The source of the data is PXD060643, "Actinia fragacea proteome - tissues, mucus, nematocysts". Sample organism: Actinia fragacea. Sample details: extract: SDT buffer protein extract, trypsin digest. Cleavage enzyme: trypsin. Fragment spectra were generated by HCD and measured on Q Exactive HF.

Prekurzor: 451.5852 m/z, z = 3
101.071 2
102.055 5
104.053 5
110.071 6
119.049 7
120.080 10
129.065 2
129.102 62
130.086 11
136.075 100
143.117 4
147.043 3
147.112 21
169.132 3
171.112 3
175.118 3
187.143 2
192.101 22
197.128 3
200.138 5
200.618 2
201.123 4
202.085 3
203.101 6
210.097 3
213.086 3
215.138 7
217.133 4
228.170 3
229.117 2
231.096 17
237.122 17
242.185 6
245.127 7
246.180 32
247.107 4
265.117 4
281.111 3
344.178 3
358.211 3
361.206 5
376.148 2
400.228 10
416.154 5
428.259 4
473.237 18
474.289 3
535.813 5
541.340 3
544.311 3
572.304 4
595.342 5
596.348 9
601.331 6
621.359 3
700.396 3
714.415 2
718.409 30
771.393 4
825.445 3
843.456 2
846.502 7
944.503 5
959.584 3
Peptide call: YTEIKPFIDVK
Estimated probability: 99%
Alternatives: none close
Modifications: none; Chemical formula: C65H101N13O18; Theoretical neutral mass: 1351.7388 Da; Intensity explained: 74%; Bonds covered: 10 of 10; Neutral mass: 1351.734 Da; Residues the ladder does not order: none
Peak annotations:
- y1, 147.112
- y2, 246.180
- y3, 361.206
- y4, 474.289
- y5, 621.359
- y6, 718.409
- y7, 846.502
- y8, 959.584
- y10^2, 595.342
- b2, 265.117
- y1-H2O, 129.102
- y1-NH3, 130.086
- y2-H2O, 228.170
- y3-NH3, 344.178
- y6-H2O, 700.396
- y9-H2O^2, 535.813
- b2-H2O, 247.107
- b3-H2O, 376.148
- a2, 237.122
- int ID-CO, 201.123
- int TE-CO, 203.101
- int TE-H2O, 213.086
- int PF-CO, 217.133
- int ID, 229.117
- int TE, 231.096
- int IK, 242.185
- int PF, 245.127
- int PFI, 358.211
- int PFID, 473.237
- int PFIDV, 572.304
- Imm-E, 102.055
- Imm-F, 120.080
- Imm-Y, 136.075